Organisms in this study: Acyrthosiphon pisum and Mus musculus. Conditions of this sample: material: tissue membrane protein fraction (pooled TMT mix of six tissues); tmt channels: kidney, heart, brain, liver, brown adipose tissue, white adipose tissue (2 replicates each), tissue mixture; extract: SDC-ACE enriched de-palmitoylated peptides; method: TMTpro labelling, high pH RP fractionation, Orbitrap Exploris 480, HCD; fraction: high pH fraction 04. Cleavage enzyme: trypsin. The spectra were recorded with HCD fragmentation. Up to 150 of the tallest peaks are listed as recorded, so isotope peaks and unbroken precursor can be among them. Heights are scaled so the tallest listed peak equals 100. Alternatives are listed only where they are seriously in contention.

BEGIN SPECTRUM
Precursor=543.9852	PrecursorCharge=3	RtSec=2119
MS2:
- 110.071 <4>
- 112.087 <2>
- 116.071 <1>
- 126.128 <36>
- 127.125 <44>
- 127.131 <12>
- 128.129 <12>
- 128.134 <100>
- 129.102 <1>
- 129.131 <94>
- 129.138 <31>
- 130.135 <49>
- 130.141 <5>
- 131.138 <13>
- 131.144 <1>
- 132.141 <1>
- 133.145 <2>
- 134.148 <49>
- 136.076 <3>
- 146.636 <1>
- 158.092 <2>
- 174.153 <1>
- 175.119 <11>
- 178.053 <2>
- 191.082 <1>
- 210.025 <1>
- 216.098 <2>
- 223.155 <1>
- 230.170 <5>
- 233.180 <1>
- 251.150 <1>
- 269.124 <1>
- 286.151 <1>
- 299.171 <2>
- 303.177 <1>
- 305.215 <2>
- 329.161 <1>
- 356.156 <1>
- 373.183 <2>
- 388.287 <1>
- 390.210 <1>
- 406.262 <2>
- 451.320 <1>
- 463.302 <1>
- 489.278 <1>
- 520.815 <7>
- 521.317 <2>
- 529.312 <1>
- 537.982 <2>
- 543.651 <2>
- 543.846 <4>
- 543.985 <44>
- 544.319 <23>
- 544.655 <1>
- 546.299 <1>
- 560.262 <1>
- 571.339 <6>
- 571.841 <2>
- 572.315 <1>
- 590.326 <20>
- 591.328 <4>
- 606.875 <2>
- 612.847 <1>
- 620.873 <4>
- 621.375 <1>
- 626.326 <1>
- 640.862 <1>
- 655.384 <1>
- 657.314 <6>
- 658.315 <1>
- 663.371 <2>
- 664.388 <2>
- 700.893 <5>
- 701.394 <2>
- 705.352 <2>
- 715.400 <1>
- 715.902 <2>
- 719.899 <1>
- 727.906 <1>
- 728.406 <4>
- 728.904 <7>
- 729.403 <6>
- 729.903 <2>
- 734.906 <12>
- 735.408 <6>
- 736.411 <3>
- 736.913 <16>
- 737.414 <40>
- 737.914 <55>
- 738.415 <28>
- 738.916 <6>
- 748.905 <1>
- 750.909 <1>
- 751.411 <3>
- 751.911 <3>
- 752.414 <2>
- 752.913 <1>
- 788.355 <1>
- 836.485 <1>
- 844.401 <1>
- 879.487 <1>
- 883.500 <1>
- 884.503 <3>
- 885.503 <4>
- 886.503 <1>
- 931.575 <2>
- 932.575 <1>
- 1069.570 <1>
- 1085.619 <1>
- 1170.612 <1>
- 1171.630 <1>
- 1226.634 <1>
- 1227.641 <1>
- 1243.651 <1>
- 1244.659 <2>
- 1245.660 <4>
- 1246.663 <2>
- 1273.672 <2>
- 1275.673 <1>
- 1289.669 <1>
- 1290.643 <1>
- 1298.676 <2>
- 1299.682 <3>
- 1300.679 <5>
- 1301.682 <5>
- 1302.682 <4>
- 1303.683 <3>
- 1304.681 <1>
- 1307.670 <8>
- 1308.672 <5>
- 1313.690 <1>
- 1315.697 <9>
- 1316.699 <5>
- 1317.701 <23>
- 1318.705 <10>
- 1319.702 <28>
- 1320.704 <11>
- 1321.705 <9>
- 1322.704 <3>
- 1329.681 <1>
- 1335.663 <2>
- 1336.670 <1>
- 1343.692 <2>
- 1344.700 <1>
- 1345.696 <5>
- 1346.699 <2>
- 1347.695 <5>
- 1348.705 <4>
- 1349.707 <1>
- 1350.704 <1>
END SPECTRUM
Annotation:
112.087 → R-NH3 immonium
126.128 → reporter
127.125 → reporter
127.131 → reporter
128.129 → reporter
128.134 → reporter
129.131 → reporter
129.138 → reporter
130.135 → reporter
130.141 → reporter
131.138 → reporter
131.144 → reporter
132.141 → reporter
133.145 → reporter
134.148 → reporter
158.092 → y1-NH3
175.119 → y1
286.151 → y2-NH3
303.177 → y2
305.215 → tag ion
373.183 → y3-NH3
390.210 → y3
406.262 → b1
463.302 → b3²⁺
489.278 → y4
520.815 → b4²⁺
521.317 → b4²⁺ isotope
537.982 → prec-H2O³⁺
543.985 → prec³⁺
544.319 → prec³⁺ isotope
544.655 → prec³⁺ 2nd isotope
571.339 → b5²⁺
571.841 → b5²⁺ isotope
572.315 → y5-H2O
590.326 → y5
591.328 → y5 isotope
612.847 → y8²⁺
620.873 → b6²⁺
621.375 → b6²⁺ isotope
655.384 → b7-H2O²⁺
664.388 → b7²⁺
705.352 → y6
719.899 → b8-NH3²⁺
Best match: [+304.2071]-TSK[+304.2071]DTVSQR
P(correct): 0.99
PTMs: a TMTpro tag on the N-terminus and a TMTpro tag on K3; Calculated mass: 1628.9343 Da; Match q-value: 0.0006; Measured neutral mass: 1628.934 Da; Residues the ladder does not order: S2-K3